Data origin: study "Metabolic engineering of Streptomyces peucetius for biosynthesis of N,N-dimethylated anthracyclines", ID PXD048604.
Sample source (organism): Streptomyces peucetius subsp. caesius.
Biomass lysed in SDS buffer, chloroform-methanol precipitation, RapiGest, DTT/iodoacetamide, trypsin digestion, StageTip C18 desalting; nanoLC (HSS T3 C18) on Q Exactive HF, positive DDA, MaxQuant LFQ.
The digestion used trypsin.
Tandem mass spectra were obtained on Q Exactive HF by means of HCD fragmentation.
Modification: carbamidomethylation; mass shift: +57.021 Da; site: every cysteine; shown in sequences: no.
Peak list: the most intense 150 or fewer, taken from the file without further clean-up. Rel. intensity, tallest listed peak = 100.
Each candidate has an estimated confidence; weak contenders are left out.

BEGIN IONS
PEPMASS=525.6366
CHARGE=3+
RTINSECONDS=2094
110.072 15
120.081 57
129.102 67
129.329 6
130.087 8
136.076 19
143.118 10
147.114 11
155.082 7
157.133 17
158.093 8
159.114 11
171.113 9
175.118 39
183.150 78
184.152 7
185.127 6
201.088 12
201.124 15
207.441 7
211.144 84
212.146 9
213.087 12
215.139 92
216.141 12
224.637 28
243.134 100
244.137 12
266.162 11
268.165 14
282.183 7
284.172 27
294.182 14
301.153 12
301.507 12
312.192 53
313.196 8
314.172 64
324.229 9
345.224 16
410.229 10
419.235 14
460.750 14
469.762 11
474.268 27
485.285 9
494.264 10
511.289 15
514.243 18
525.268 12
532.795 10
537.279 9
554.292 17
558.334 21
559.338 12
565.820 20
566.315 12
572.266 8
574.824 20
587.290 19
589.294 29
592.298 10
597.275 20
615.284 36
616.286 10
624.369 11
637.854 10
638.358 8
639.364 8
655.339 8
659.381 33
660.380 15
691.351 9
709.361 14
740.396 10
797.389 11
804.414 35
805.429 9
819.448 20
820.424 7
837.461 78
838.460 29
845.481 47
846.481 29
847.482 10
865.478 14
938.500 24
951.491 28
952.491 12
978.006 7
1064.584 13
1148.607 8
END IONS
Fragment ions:
147.114 y1 +K
284.172 y2 +H
740.396 y7
837.461 y8 +P
419.235 y8++
938.500 y9 +T
469.762 y9++
574.824 y11++ +PL
243.134 b2 +LE
314.172 b3 +A
129.102 y1-H2O
130.087 y1-NH3
266.162 y2-H2O
819.448 y8-H2O
820.424 y8-NH3
410.229 y8-H2O++
460.750 y9-H2O++
565.820 y11-H2O++
637.854 b13-NH3++
215.139 a2
282.183 ALP internal
294.182 PLT-H2O internal
312.192 PLT internal
324.229 LPL internal
554.292 PGGKVD internal
110.072 imm(H)
216.141 a2 13C
244.137 b2 13C
313.196 PLT internal 13C
638.358 b13-NH3++ 13C
838.460 y8 13C
Call: LEALPLTPGGKVDHK
Posterior probability: 99%
Also possible: n/a
Mass error: +3.3 ppm
Matched intensity: 42%
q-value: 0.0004
Order not fixed by the main ion series: L1-E2, P5-L6, G9-D13
Apparently also in the isolation window: KGDPILFSKDEGIR, 3+, precursor 525.62. Ions: y1 175.118, b3 301.153, y3 345.224, y4 474.268, b5 511.289, y5 589.294, b6 624.369, y8 951.491